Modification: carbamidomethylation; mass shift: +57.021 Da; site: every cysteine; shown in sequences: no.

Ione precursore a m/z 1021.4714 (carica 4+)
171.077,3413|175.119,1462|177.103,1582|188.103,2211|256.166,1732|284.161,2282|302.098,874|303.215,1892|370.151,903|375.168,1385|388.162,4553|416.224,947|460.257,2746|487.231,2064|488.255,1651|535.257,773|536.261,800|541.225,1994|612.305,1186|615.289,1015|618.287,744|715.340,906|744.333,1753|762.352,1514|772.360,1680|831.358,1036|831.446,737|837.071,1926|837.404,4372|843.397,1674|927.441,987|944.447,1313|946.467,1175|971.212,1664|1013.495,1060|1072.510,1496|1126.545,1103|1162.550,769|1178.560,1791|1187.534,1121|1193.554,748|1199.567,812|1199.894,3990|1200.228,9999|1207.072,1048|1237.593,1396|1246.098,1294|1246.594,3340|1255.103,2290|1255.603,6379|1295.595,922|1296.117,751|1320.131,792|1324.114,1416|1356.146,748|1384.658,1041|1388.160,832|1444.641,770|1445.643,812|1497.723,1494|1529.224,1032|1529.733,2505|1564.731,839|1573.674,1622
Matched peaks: 175.119 [y1 +R]; 303.215 [y2 +K]; 831.446 [y6]; 416.224 [y6(2+)]; 946.467 [y7 +D]; 1255.103 [y22(2+)]; 837.071 [y22(3+)]; 388.162 [b3 +SYH]; 487.231 [b4 +V]; 615.289 [b5 +Q]; 744.333 [b6 +E]; 831.358 [b7 +S]; 944.447 [b8 +L]; 1072.510 [b9 +Q]; 1187.534 [b10 +D]; 1444.641 [b13 +EGA]; 1573.674 [b14 +E]; 837.404 [y14-NH3(2+)]; 1246.098 [y22-H2O(2+)]; 1246.594 [y22-NH3(2+)]; 370.151 [b3-H2O]; 302.098 [internal DEG]; 1255.603 [y22(2+) M+1]; 1445.643 [b13 M+1]
Peptide candidates:
* SYHVQESLQDEGAEPTGYSAELSSEGIRDDRNEEKR via the M+1 peak: probable
Mods: none; Calculated monoisotopic mass: 4080.8533 Da; Matched intensity: 41%; Bond coverage: 14 of 35; Protein: Ezrin (EZR, P15311); Residues: 482-517; Taxon: Homo sapiens; Neutral mass: 4081.856 Da (M+1 peak); Residues the ladder does not order: S1-H3, E11-A13, P15-D29, R31-E34

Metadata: Sample source (organism): Homo sapiens. Sample details: clinical group: histologically normal; time: fetal; material: liver; extract: basic reversed-phase peptide fractionation; method: basic reversed-phase fractionation, LTQ Orbitrap Elite; fraction: 08. Fragment ions were generated by HCD.